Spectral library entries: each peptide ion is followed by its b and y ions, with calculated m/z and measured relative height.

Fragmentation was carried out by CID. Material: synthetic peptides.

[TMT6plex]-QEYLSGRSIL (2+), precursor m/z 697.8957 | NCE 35
[245.186 10] <y2>
[358.229 300] <b1>
[487.271 650] <b2>
[488.319 140] <y4>
[519.285 20] <y9²⁺>
[532.290 1000] <b7²⁺>
[545.341 160] <y5>
[575.806 530] <b8²⁺>
[632.373 720] <y6>
[650.335 460] <b3>
[745.457 230] <y7>
[763.419 560] <b4>
[850.451 290] <b5>
[907.472 160] <b6>
[908.520 800] <y8>
[1037.563 460] <y9>
[1150.605 10] <b8>

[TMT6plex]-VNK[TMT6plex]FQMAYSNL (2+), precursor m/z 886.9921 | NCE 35
[329.239 30] <b1>
[443.282 10] <b2>
[538.337 200] <b5²⁺>
[603.857 340] <b6²⁺>
[639.376 610] <b7²⁺>
[698.318 10] <y6>
[720.907 610] <b8²⁺>
[722.876 10] <y10²⁺>
[764.423 410] <b9²⁺>
[800.539 60] <b3>
[821.445 1000] <b10²⁺>
[947.608 40] <b4>
[1075.666 70] <b5>
[1206.707 60] <b6>
[1277.744 50] <b7>
[1440.807 20] <b8>
[1444.746 40] <y10>

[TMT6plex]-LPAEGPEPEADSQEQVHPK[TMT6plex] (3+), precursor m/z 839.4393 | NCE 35
[305.697 50] <y3²⁺>
[343.254 230] <b1>
[355.232 20] <y4²⁺>
[376.276 150] <y1>
[419.261 30] <y5²⁺>
[473.328 1000] <y2>
[483.782 20] <y6²⁺>
[511.344 70] <b3>
[547.811 20] <y7²⁺>
[591.327 260] <y8²⁺>
[610.387 310] <y3>
[640.387 240] <b4>
[648.841 40] <y9²⁺>
[684.359 50] <y10²⁺>
[697.408 90] <b5>
[709.456 130] <y4>
[748.881 10] <y11²⁺>
[797.407 260] <y12²⁺>
[910.455 80] <y14²⁺>
[923.504 410] <b7>
[938.966 250] <y15²⁺>
[966.557 60] <y6>
[1022.495 500] <b17²⁺>
[1039.005 20] <y17²⁺>
[1071.021 40] <b18²⁺>
[1087.532 700] <y18²⁺>
[1094.616 20] <y7>
[1149.599 90] <b9>
[1181.648 110] <y8>
[1220.636 60] <b10>
[1296.675 10] <y9>
[1335.663 160] <b11>
[1367.712 10] <y10>
[1422.695 20] <b12>
[1550.754 30] <b13>
[1593.807 20] <y12>
[1679.796 40] <b14>
[1807.855 20] <b15>
[1906.923 60] <b16>

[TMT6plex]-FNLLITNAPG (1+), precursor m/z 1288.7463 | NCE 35
[491.282 50] <b2>
[604.366 110] <b3>
[717.450 260] <b4>
[830.534 320] <b5>
[931.581 120] <b6>
[1045.624 300] <b7>
[1116.661 1000] <b8>
[1213.714 10] <b9>